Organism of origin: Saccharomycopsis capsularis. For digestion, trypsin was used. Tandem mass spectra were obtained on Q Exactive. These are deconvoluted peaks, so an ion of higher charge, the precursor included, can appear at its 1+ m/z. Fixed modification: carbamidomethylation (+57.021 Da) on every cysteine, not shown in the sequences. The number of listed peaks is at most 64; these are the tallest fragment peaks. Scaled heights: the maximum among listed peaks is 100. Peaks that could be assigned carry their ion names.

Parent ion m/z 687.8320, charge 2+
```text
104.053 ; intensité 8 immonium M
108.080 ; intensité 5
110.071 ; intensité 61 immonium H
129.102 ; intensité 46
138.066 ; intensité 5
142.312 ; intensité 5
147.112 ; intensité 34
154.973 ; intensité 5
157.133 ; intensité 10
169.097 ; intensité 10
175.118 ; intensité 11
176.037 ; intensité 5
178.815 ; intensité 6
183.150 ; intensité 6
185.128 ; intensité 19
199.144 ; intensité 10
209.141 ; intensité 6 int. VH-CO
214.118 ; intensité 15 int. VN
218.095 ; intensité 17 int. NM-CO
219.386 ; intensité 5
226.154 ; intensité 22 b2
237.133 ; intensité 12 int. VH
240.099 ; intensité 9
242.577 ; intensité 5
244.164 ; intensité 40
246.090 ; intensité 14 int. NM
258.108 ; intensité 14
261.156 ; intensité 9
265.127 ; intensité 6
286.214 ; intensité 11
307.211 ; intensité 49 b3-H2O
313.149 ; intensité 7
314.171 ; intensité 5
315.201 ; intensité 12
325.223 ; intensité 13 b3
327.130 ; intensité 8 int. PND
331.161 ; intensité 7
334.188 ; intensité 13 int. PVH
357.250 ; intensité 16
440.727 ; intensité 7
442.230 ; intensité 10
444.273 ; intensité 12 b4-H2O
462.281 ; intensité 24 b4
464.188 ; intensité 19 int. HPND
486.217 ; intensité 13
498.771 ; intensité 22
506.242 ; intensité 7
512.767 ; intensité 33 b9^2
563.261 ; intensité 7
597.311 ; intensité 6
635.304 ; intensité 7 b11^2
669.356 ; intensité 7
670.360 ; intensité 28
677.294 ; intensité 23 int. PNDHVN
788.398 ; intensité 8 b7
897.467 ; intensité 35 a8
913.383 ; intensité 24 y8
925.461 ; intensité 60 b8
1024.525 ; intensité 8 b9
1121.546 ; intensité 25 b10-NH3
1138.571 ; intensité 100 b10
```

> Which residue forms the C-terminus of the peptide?
Serine, S.

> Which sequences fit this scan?
KPVHPNDHVNMS
Match probability: 99%

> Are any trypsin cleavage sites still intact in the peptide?
There are none.